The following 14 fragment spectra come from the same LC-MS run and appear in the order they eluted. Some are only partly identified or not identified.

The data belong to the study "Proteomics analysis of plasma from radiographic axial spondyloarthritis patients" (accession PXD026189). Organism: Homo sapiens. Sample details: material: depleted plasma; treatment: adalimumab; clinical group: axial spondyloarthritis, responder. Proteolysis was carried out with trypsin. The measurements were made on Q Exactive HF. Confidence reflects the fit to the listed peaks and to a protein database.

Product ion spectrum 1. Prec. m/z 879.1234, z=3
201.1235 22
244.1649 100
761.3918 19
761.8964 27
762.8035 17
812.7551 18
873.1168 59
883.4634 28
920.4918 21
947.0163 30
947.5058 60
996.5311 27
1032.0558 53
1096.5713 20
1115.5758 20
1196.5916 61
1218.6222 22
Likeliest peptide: SLNEEAVKKDNSVHW(ox)ERPQKPK (35%)
Observed mass: 2634.348 Da
Interpreted peaks: b2+ at 201.1235; y2+ at 244.1649; y12++ at 761.3918; y12++ 13C at 761.8964; prec-H2O+++ at 873.1168; y15++ at 947.0163; y16++ at 996.5311; y17++ at 1032.0558; y18++ at 1096.5713; b20++ at 1196.5916

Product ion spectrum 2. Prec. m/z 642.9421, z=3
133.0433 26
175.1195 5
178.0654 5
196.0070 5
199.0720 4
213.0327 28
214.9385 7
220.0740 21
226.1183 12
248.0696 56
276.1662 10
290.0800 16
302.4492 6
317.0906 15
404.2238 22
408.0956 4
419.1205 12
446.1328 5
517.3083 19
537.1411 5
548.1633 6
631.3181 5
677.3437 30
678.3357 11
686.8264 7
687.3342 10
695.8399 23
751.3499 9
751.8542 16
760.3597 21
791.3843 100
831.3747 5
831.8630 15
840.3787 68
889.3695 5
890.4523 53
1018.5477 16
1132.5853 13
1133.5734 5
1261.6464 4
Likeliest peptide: SC(cam)C(cam)EEQ(deam)NKVNC(cam)LQTR (55%); else SC(cam)C(cam)EEQN(deam)KVNC(cam)LQTR (45%)
The peaks do not settle the modification site.
Protein: Afamin (AFM, P43652)
Residues: 191-205
Species: Homo sapiens
Observed mass: 1925.804 Da
Interpreted peaks under the best match: Imm-C(cam) at 133.0433; y1+ at 175.1195; a2+ at 220.0740; b2+ at 248.0696; y2+ at 276.1662; int. C(cam)E at 290.0800; y3+ at 404.2238; b3+ at 408.0956; int. C(cam)EE at 419.1205; y4+ at 517.3083; b4+ at 537.1411; int. C(cam)EEQ(deam) at 548.1633; y10++ at 631.3181; y5+ at 677.3437; y11-H2O++ at 686.8264; y11-NH3++ at 687.3342; y11++ at 695.8399; y12-H2O++ at 751.3499; y12-NH3++ at 751.8542; y12++ at 760.3597; y6+ at 791.3843; y13-H2O++ at 831.3747; y13-NH3++ at 831.8630; y13++ at 840.3787; y7+ at 890.4523; y8+ at 1018.5477; y9+ at 1132.5853; y10+ at 1261.6464

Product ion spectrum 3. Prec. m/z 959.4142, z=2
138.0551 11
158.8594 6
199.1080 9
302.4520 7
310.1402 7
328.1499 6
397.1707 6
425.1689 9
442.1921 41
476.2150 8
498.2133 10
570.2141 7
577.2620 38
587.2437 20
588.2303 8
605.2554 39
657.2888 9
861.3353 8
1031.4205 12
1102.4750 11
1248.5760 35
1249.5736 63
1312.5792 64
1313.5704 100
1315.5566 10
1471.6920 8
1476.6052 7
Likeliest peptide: TPENYPNAGLTM(ox)N(deam)YC(cam)R (95%)
Modified residues: oxidation on M12, deamidation on N13 and carbamidomethylation on C15
Monoisotopic mass: 1916.8033 Da
Mass error: +5.5 ppm
Share of listed intensity explained: 60%
Protein: Plasminogen (PLG, P00747)
Residues: 412-427
Species: Homo sapiens
Observed mass: 1916.814 Da
Interpreted peaks: b2+ at 199.1080; b3-H2O+ at 310.1402; b3+ at 328.1499; b4-NH3+ at 425.1689; b4+ at 442.1921; y3+ at 498.2133; a5+ at 577.2620; b5-H2O+ at 587.2437; b5-NH3+ at 588.2303; b5+ at 605.2554; y11++ at 657.2888; y6+ at 861.3353; y8+ at 1031.4205; y9+ at 1102.4750; y11+ at 1313.5704; y12+ at 1476.6052

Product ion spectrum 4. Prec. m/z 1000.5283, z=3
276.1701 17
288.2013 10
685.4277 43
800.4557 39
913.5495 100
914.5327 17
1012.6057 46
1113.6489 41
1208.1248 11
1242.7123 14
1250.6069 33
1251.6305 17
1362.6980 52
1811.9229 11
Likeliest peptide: FKPTLSQ(deam)QQ(deam)KSPEQQETVLDGNLIIR (10%); else FKPTLSQ(deam)Q(deam)QKSPEQQETVLDGNLIIR (10%); else FKPTLSQQ(deam)Q(deam)KSPEQQETVLDGNLIIR (10%); else FKPTLSQQQ(deam)KSPEQQ(deam)ETVLDGNLIIR (5%)
The peaks do not settle the modification site.
Observed mass: 2998.563 Da
Interpreted peaks under the best match: b2+ at 276.1701; y2+ at 288.2013; y6+ at 685.4277; y7+ at 800.4557; y8+ at 913.5495; y9+ at 1012.6057; y10+ at 1113.6489; y11+ at 1242.7123; y24++ at 1362.6980; y16+ at 1811.9229

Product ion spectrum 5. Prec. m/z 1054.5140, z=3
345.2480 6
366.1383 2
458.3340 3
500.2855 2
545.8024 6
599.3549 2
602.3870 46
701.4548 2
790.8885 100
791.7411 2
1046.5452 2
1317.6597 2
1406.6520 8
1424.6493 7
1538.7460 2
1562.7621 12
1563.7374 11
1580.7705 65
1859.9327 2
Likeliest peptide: not identified
Observed mass: 3160.520 Da

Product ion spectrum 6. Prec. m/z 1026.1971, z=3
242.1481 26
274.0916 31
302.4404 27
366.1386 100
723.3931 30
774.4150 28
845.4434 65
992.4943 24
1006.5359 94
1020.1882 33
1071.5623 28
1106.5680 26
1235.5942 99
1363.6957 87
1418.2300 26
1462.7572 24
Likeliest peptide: LQGTSKIDDIWNLEVKENFAGEATLQR as its M+1 isotope (85%)
Modified residues: none
Monoisotopic mass: 3074.5673 Da
Share of listed intensity explained: 52%
Protein: Apolipoprotein B-100 (APOB, P04114)
Residues: 3532-3558
Species: Homo sapiens
Observed mass: 3075.569 Da (M+1 peak)
Interpreted peaks: b2+ at 242.1481; y7+ at 774.4150; y8+ at 845.4434; prec-NH3+++ at 1020.1882; b10+ at 1071.5623; y11+ at 1235.5942; y12+ at 1363.6957; y13+ at 1462.7572

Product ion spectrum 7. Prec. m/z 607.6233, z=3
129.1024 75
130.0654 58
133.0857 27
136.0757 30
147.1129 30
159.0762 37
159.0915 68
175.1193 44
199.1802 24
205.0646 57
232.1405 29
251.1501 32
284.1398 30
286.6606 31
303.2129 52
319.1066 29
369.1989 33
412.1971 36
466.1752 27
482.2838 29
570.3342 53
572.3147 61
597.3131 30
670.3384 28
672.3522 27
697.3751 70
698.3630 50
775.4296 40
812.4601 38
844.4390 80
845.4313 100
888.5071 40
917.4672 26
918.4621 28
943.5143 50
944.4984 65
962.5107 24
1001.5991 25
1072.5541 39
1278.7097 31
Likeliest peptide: M(ox)GNFPWQVFTN(deam)IHGR (85%)
Modified residues: oxidation on M1 and deamidation on N11
Monoisotopic mass: 1819.8464 Da
Mass error: +0.9 ppm
Share of listed intensity explained: 38%
Protein: Complement C1r subcomponent (C1R, P00736)
Residues: 472-486
Species: Homo sapiens
Observed mass: 1819.848 Da
Interpreted peaks: Imm-W at 159.0915; y1+ at 175.1193; b2+ at 205.0646; y2+ at 232.1405; b3+ at 319.1066; y3+ at 369.1989; int. PWQ at 412.1971; b4+ at 466.1752; y4+ at 482.2838; y5+ at 597.3131; y6+ at 698.3630; y7+ at 845.4313; y8+ at 944.4984; y9+ at 1072.5541

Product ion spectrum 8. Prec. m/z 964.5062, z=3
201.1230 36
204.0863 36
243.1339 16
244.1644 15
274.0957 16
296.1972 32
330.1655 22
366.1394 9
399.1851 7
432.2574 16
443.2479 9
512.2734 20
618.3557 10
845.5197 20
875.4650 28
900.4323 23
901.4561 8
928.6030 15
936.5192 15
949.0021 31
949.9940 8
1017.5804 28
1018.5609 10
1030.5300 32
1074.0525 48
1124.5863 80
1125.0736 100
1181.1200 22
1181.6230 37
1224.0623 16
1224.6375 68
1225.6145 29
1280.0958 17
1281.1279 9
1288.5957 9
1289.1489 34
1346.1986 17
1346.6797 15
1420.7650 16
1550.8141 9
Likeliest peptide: LSLESLTSYFSIESSTKGDVKGSVLSR as its M+1 isotope (99%)
Modified residues: none
Monoisotopic mass: 2889.4971 Da
Share of listed intensity explained: 60%
Protein: Apolipoprotein B-100 (APOB, P04114)
Residues: 3481-3507
Species: Homo sapiens
Observed mass: 2890.497 Da (M+1 peak)
Interpreted peaks: b2+ at 201.1230; int. LE at 243.1339; b3-H2O+ at 296.1972; int. SLE at 330.1655; b4+ at 443.2479; b5-H2O+ at 512.2734; y6+ at 618.3557; y8+ at 845.5197; y17++ at 875.4650; y18++ at 949.0021; y10+ at 1017.5804; y19++ at 1030.5300; y20++ at 1074.0525; y21++ at 1124.5863; y22++ at 1181.1200; y22++ 13C at 1181.6230; y23++ at 1224.6375; y24++ at 1289.1489; y14+ at 1420.7650

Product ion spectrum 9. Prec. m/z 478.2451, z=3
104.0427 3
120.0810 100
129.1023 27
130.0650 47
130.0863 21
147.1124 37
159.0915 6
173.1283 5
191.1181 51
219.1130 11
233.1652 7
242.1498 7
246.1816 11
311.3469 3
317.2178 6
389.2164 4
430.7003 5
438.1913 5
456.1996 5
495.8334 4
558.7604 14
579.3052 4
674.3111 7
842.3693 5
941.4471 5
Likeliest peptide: AFIQLWAFDAVK and an aluminium ion in place of three protons (+23.958 Da), position not fixed by the fragments (90%)
Protein: Protein AMBP (AMBP, P02760)
Residues: 298-309
Species: Homo sapiens
Observed mass: 1431.713 Da
Interpreted peaks: Imm-F at 120.0810; y1-H2O+ at 129.1023; y1-NH3+ at 130.0863; y1+ at 147.1124; Imm-W at 159.0915; a2+ at 191.1181; b2+ at 219.1130; int. IQ at 242.1498; y2+ at 246.1816; y3+ at 317.2178; int. FIQ at 389.2164; y7++ at 430.7003; y4-H2O+ at 438.1913; y4+ at 456.1996; y6+ at 674.3111; y7-H2O+ at 842.3693

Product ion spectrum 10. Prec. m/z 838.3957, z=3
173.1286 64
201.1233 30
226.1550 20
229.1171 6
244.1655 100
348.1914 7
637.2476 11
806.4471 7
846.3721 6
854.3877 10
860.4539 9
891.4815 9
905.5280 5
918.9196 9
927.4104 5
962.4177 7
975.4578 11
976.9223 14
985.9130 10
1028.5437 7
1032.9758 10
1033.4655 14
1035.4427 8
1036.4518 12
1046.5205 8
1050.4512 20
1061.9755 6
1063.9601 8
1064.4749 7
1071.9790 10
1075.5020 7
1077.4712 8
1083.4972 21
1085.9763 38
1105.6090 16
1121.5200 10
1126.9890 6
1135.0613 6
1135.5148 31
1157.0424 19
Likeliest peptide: SLFTDLEAENDVLHC(cam)VAFAVPK with a calcium ion in place of two protons (+37.947 Da); the site is not settled (90%)
Protein: Alpha-2-macroglobulin (A2M, P01023)
Residues: 72-93
Species: Homo sapiens
Observed mass: 2512.165 Da
Interpreted peaks: a2+ at 173.1286; b2+ at 201.1233; y2-H2O+ at 226.1550; int. DL at 229.1171; y2+ at 244.1655; b3+ at 348.1914; y15++ at 854.3877; y8+ at 891.4815; y16++ at 918.9196; y17++ at 975.4578; b17++ at 976.9223; y9+ at 1028.5437; y18++ at 1032.9758; b18++ at 1050.4512; b19-NH3++ at 1077.4712; y19++ at 1083.4972; b19++ at 1085.9763; b20-NH3++ at 1126.9890; b20++ at 1135.5148; y20++ at 1157.0424

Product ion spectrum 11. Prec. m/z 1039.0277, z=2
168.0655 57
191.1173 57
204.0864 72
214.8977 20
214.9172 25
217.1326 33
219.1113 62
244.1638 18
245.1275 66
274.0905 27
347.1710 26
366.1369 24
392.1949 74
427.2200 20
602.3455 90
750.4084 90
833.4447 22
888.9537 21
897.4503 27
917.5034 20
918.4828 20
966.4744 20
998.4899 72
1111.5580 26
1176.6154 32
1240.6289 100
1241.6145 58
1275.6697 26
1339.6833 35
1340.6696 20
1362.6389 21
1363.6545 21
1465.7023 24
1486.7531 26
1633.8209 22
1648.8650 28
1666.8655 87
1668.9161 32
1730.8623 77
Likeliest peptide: AFQPFFVELTM(ox)P(ox)YSVIR (55%)
Observed mass: 2076.041 Da
Interpreted peaks: a2+ at 191.1173; b2+ at 219.1113; b3+ at 347.1710; int. PFF at 392.1949; y6+ at 750.4084; y7-CH4SO+ at 833.4447; y7+ at 897.4503; b8+ at 966.4744; y8+ at 998.4899; y9+ at 1111.5580; y10-CH4SO+ at 1176.6154; y10+ at 1240.6289; y11+ at 1339.6833; y12+ at 1486.7531; y13+ at 1633.8209; y14-CH4SO+ at 1666.8655; y14+ at 1730.8623

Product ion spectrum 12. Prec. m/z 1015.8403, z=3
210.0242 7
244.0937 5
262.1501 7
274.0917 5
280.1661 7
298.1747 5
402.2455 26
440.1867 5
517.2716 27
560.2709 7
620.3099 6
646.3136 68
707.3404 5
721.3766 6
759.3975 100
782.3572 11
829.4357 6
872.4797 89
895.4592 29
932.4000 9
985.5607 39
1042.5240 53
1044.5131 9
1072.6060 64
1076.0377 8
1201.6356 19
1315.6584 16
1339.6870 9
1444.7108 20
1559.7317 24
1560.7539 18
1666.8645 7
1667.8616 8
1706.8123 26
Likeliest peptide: VDKEFYLFPTVFDENESLLLEDNIR (99%)
Modified residues: none
Monoisotopic mass: 3044.5019 Da
Mass error: -0.9 ppm
Share of listed intensity explained: 85%
Protein: Ceruloplasmin (CP, P00450)
Residues: 574-598
Species: Homo sapiens
Observed mass: 3044.499 Da
Interpreted peaks: int. EN at 244.0937; int. PTV-H2O at 280.1661; int. PTV at 298.1747; y3+ at 402.2455; y4+ at 517.2716; int. PTVFD at 560.2709; y5+ at 646.3136; y6+ at 759.3975; b6+ at 782.3572; y7+ at 872.4797; b7+ at 895.4592; y8+ at 985.5607; b8+ at 1042.5240; y9+ at 1072.6060; y18++ at 1076.0377; y10+ at 1201.6356; b11+ at 1339.6870; y12+ at 1444.7108; y13+ at 1559.7317; y14+ at 1706.8123

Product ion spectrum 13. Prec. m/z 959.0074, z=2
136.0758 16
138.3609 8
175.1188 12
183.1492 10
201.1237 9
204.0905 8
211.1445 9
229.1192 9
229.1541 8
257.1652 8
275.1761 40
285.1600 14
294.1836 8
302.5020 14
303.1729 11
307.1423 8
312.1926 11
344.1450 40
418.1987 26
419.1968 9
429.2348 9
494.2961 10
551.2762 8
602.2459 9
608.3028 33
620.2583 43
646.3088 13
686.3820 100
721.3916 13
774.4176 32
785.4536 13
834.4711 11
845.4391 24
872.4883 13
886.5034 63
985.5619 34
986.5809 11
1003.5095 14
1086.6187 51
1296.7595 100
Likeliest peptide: none found
Observed mass: 1916.000 Da

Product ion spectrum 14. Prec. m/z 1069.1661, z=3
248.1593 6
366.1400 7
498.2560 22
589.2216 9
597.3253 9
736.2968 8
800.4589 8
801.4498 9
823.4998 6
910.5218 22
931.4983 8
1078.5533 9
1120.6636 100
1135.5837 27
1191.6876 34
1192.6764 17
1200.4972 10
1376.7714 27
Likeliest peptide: EYAN(deam)QFMWEYSTNYGQAPLSLLVSYTK as its M+1 isotope (65%); else EYANQ(deam)FMWEYSTNYGQAPLSLLVSYTK as its M+1 isotope (15%)
Protein: Vitamin D-binding protein (GC, P02774)
Residues: 154-180
Species: Homo sapiens
Observed mass: 3204.476 Da (M+1 peak)
Interpreted peaks under the best match: y2+ at 248.1593; y4+ at 498.2560; b5-H2O+ at 589.2216; y5+ at 597.3253; b6-H2O+ at 736.2968; y7+ at 823.4998; y8+ at 910.5218; y10+ at 1120.6636; y11+ at 1191.6876; y13+ at 1376.7714